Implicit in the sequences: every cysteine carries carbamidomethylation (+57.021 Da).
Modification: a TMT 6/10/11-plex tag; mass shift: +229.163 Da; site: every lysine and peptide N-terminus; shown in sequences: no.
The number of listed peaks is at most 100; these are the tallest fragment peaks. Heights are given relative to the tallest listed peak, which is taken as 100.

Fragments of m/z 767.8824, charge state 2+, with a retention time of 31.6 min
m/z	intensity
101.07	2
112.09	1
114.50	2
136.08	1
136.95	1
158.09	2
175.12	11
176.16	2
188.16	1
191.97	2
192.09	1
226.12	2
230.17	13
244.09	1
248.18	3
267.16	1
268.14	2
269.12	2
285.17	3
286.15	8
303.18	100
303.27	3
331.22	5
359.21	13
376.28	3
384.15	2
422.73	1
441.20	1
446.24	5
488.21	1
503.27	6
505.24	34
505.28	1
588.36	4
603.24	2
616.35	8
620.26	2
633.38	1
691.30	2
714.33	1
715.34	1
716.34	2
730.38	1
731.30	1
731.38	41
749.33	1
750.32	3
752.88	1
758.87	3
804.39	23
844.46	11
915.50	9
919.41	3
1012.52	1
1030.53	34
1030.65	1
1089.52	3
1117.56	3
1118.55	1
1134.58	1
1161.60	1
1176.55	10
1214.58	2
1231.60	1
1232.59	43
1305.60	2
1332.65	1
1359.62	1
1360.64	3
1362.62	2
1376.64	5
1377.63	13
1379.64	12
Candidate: ESGIDLADSN[Deamidated]QR
Confidence: 0.99
Modifications: deamidation on N10; Molecular formula: C59[13C]4H104N17[15N]O26; Theoretical neutral mass: 1533.7474 Da; Error: +1.9 ppm; Matched intensity: 83%; Protein match: Vascular endothelial growth factor receptor 3 (Flt4, P35917); Location: 721-732; Stretches of unproven order: none
Peak assignments:
- imm Q, 101.07
- imm R-NH3, 112.09
- y(1)-NH3, 158.09
- y(1), 175.12
- whole tag, 230.17
- internal N[Deamidated]Q, 244.09
- y(2)-H2O, 285.17
- y(2)-NH3, 286.15
- y(2), 303.18
- a(1), 331.22
- b(1), 359.21
- b(2), 446.24
- y(4)-NH3, 488.21
- b(3), 503.27
- y(4), 505.24
- a(4), 588.36
- y(5)-NH3, 603.24
- b(4), 616.35
- y(5), 620.26
- y(6), 691.30
- b(5), 731.38
- precursor-H2O^2+, 758.87
- y(7), 804.39
- b(6), 844.46
- b(7), 915.50
- y(8), 919.41
- b(8)-H2O, 1012.52
- b(8), 1030.53
- y(10), 1089.52
- b(9), 1117.56
- y(11), 1176.55
- b(10)-H2O, 1214.58
- b(10), 1232.59
- a(11), 1332.65
- b(11), 1360.64

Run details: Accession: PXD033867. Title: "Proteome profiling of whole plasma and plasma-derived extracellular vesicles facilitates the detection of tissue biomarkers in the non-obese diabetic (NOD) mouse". The sample derives from Mus musculus. Sample conditions: strain: NOD; fraction: HiRIEF fraction 02. Digestion protease: trypsin. Fragmentation by HCD; spectra measured on Q Exactive HF.